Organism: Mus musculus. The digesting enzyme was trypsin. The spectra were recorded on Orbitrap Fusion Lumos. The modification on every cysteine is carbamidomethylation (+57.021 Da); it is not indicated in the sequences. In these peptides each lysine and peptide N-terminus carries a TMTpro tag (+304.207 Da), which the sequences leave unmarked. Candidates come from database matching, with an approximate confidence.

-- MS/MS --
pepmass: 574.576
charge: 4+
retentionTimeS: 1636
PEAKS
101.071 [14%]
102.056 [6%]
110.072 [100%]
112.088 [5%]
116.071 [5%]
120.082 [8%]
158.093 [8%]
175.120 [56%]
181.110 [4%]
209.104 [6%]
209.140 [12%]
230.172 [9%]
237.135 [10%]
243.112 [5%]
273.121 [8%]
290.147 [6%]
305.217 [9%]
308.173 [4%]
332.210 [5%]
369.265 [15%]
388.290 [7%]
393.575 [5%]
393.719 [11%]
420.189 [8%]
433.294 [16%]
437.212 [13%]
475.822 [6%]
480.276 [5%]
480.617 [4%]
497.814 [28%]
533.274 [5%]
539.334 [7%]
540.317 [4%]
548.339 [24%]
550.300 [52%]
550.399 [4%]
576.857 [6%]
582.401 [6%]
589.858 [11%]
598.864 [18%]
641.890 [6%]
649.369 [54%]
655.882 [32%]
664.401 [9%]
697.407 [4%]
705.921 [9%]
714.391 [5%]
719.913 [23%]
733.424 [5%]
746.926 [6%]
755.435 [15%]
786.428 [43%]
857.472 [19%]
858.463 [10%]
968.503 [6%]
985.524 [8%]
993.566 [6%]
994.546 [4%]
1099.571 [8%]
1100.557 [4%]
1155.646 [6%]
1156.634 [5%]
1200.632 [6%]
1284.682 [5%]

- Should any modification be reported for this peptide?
  None.

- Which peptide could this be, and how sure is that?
  KQETTNQAHVLFDR
Confidence: confident
Alternatives: none found

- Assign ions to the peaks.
  110.07 = H immonium; 175.12 = y1; 649.37 = y5; 550.30 = y4; 786.43 = y6; 655.88 = b6++; 497.81 = b3++; 548.34 = b4++; 719.91 = b7++; 857.47 = y7; 598.86 = b5++; 433.29 = b2++; 369.27 = b1++; 755.44 = b8++; 101.07 = Q immonium; 437.21 = y3; 209.14 = internal-HV-CO; 393.72 = y6++; 589.86 = b5-H2O++; 237.14 = internal-HV; 305.22 = intact tag; 158.09 = y1-NH3; 120.08 = F immonium; 420.19 = y3-NH3; 985.52 = y8; 1099.57 = y9; 273.12 = y2-NH3; 539.33 = b4-H2O++; 102.06 = E immonium; 209.10 = internal-AH; 290.15 = y2; 746.93 = b8-NH3++; 968.50 = y8-NH3; 1200.63 = y10; 533.27 = y4-NH3; 112.09 = R-NH3 immonium; 243.11 = internal-NQ; 308.17 = internal-AHV; 181.11 = internal-AH-CO